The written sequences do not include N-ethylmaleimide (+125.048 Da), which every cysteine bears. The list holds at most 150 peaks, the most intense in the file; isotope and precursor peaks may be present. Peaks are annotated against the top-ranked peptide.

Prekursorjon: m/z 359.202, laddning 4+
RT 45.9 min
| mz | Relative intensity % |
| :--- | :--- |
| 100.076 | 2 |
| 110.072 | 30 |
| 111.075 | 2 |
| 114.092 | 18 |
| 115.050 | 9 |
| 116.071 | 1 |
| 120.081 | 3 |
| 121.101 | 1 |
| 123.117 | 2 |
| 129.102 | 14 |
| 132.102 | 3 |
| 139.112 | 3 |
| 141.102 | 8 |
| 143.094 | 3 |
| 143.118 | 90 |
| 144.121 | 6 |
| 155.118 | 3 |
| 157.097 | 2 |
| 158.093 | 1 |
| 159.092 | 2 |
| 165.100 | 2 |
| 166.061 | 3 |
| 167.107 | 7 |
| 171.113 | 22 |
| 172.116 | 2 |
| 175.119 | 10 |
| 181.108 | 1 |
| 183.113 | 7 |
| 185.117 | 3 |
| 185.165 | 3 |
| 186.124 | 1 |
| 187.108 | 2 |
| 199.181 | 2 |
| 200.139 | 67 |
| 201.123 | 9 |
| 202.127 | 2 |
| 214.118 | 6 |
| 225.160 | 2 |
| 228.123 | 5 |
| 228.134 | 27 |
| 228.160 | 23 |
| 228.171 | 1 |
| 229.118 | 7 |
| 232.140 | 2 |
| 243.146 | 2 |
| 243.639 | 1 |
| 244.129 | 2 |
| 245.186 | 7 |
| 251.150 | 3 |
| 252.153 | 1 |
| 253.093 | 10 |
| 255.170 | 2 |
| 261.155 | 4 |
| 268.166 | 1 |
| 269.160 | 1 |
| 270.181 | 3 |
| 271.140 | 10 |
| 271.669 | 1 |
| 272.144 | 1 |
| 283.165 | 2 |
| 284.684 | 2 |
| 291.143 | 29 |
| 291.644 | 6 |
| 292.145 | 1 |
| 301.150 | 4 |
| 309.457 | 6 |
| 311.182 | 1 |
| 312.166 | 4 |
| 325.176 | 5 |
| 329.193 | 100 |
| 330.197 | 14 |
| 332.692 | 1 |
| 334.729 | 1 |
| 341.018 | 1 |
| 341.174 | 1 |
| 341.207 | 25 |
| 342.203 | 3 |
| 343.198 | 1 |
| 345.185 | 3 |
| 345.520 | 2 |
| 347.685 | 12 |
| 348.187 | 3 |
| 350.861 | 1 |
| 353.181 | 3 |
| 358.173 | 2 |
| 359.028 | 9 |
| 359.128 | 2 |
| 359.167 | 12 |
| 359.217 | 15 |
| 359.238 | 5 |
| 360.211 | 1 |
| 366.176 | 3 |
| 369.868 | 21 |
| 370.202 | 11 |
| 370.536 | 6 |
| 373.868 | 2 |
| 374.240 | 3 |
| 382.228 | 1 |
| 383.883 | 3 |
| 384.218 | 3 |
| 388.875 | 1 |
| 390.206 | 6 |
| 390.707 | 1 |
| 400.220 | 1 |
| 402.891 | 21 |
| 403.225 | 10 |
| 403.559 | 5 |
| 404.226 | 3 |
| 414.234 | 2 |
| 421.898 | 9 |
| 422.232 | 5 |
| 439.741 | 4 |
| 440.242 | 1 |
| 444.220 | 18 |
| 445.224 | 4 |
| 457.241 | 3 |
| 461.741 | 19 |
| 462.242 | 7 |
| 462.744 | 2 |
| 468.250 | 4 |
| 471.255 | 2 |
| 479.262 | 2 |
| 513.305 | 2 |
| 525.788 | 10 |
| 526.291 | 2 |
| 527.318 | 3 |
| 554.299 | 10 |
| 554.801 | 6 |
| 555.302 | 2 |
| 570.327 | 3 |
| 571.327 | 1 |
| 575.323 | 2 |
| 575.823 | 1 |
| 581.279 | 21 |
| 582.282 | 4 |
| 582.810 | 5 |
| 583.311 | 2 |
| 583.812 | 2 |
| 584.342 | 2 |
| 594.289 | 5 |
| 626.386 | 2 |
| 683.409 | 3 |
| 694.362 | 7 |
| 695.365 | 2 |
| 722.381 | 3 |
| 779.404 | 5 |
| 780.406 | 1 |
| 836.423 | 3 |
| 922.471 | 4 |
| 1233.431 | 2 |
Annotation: y1 175.119 | y2 232.140 | y3 329.193 | y3^2 165.100 | y4 444.220 | y5 581.279 | y5^2 291.143 | y6 694.362 | y6^2 347.685 | y8 922.471 | y8^2 461.741 | y9^2 582.810 | y9^3 388.875 | y10^3 421.898 | b2 171.113 | b3 270.181 | y1-NH3 158.093 | y3-H2O 311.182 | y3-NH3 312.166 | a2 143.118 | DI-CO internal 201.123 | DI internal 229.118 | IH internal 251.150 | HD internal 253.093 | DII internal 342.203 | K(gg)D internal 358.173 | IHD internal 366.176 | VK(gg)D internal 457.241 | K(gg)DI internal 471.255 | DIIH internal 479.262 | LVK(gg)D internal 570.327 | K(gg)DII internal 584.342 | immonium H 110.072 | immonium H isotope 111.075 | a2 isotope 144.121 | b2 isotope 172.116 | DI-CO internal isotope 202.127 | IH internal isotope 252.153 | y5^2 isotope 291.644 | y5^2 2nd isotope 292.145 | y3 isotope 330.197 | y6^2 isotope 348.187 | y10^3 isotope 422.232 | y4 isotope 445.224 | y8^2 isotope 462.242 | y8^2 2nd isotope 462.744 | LVK(gg)D internal isotope 571.327 | y5 isotope 582.282 | y9^2 isotope 583.311 | y9^2 2nd isotope 583.812 | y6 isotope 695.365
Peptide call: GLVK(gg)DIIHDPGR, 50%; else GIVK(gg)DIIHDPGR, 50%
These differ only by I and L, which have the same mass.
Neutral mass: 1432.779 Da

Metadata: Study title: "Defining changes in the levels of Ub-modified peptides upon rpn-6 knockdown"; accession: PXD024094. In terms of species, the sample is from Caenorhabditis elegans. Recorded for this sample: material: whole worms; genotype: wild type; time: day 5 of adulthood; extract: diGly (K-ε-GG) peptide enrichment; treatment: rpn-6 RNAi. Protein digestion was performed with trypsin. Precursors were fragmented using HCD; instrument: Q Exactive HF.